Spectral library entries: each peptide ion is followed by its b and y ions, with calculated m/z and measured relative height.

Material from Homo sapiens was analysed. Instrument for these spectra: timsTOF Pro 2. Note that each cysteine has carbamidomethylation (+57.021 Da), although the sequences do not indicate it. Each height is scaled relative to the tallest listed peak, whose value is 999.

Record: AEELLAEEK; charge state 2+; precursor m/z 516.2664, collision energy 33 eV
276.155[999] "y2"
330.130[486] "b3"
405.198[721] "y3"
476.235[846] "y4"
589.319[916] "y5"
702.403[749] "y6"
831.446[687] "y7"

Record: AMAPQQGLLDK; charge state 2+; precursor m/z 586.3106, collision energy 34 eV
274.122[999] "b3"
375.224[761] "y3"
545.329[500] "y5"
673.388[107] "y6"
801.446[606] "y7"
898.499[274] "y8"
969.536[321] "y9"

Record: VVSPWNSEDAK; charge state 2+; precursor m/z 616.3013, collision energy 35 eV
199.144[145] "b2"
218.150[360] "y2"
286.176[123] "b3"
333.177[141] "y3"
462.219[157] "y4"
549.251[283] "y5"
569.308[56] "b5"
663.294[999] "y6"
683.351[117] "b6"
770.383[42] "b7"
849.374[474] "y7"
899.426[84] "b8"
946.427[563] "y8"
1033.458[699] "y9"
1132.527[406] "y10"

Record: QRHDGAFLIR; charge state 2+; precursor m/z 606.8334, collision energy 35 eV
285.167[594] "b2"
537.253[696] "b4"
594.274[721] "b5"
665.311[771] "b6"
676.414[835] "y6"
791.441[493] "y7"
812.380[253] "b7"
925.464[759] "b8"
928.500[999] "y8"
1038.548[316] "b9"

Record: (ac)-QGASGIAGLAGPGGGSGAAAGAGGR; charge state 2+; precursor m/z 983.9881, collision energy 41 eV
684.331[314] "b8"
797.415[755] "b9"
888.428[976] "y12"
1022.527[546] "b12"
1042.502[999] "y14"
1170.561[500] "y16"
1283.645[674] "y17"
1337.644[430] "b17"